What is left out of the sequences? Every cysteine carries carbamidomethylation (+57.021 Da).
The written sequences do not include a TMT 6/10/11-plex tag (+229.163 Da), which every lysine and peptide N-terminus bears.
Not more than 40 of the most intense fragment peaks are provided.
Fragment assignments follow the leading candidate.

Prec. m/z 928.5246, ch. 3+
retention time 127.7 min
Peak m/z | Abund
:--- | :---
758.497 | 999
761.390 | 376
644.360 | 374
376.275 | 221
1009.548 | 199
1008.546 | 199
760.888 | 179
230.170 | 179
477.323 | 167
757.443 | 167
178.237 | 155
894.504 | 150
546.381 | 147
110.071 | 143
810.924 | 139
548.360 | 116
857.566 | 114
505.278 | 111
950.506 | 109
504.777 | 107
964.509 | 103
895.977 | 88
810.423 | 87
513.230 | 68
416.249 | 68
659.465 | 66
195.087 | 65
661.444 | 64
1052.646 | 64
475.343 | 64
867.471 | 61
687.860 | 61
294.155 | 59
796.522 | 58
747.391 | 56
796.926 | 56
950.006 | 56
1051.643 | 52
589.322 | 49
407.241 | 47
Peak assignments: y1 = 376.275 | y2 = 477.323 | y3 = 548.360 | y4 = 661.444 | y5 = 758.497 | y6 = 857.566 | y8 = 1051.643 | b1 = 416.249 | b3 = 644.360 | b4 = 757.443 | b5 = 894.504 | b6 = 1008.546 | b6^2+ = 504.777 | b11^2+ = 760.888 | b12^2+ = 810.423 | internal GH = 195.087 | internal GHV = 294.155 | internal VIGH = 407.241 | internal PATNE = 513.230 | imm(H) = 110.071 | intact tag = 230.170 | b6^2+ isotope = 505.278 | b12^2+ isotope = 810.924 | b6 isotope = 1009.548 | y8 isotope = 1052.646
Best hit: WIDIHNPATNEVIGHVPLATK 99%
PTMs: only the fixed ones; Bonds covered: 14 of 20; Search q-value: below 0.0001; Species: Felis catus; Measured neutral mass: 2782.552 Da

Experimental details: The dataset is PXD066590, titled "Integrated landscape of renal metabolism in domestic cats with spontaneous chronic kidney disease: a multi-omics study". The sample analysed here came from Felis catus. Recorded for this sample: material: kidney cortex. The digest was prepared with trypsin. Data acquired on Orbitrap Fusion Lumos.